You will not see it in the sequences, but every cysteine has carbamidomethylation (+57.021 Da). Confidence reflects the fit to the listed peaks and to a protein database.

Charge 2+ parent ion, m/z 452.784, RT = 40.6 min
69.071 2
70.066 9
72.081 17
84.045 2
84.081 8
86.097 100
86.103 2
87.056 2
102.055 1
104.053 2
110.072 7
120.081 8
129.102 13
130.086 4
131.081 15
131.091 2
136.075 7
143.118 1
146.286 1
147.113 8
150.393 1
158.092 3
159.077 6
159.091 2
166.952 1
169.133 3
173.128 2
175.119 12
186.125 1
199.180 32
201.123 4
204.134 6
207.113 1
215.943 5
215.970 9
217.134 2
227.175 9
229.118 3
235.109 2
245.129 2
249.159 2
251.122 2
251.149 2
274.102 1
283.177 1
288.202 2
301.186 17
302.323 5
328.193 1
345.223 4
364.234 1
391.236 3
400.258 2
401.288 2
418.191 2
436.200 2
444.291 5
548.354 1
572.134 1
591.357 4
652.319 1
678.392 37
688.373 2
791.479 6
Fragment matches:
- y1 +R, 175.119
- y2 +I, 288.202
- y3 +G, 345.223
- y4 +V, 444.291
- y5 +F, 591.357
- y6 +S, 678.392
- y7 +L, 791.479
- b2 +IL, 227.175
- y1-17, 158.092
- y3-17, 328.193
- a2, 199.180
- internal-LS-28, 173.128
- internal-LS, 201.123
- internal-SF-28, 207.113
- internal-SF, 235.109
- imm V, 72.081
- imm L/I, 86.097
- imm F, 120.081
Likeliest peptide: ILSFVGIR - confident
Molecular formula: C43H73N11O10; Calculated mass: 903.5542 Da; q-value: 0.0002; Source protein: Uncharacterized protein (QR46_0932, A0A132NYA0); Taxon: Giardia duodenalis; Observed mass: 903.553 Da

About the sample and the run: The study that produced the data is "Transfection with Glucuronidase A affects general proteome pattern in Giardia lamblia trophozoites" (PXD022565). Sample: Giardia duodenalis assemblage B. The peptides result from digestion with trypsin. These are HCD spectra acquired on Q Exactive HF.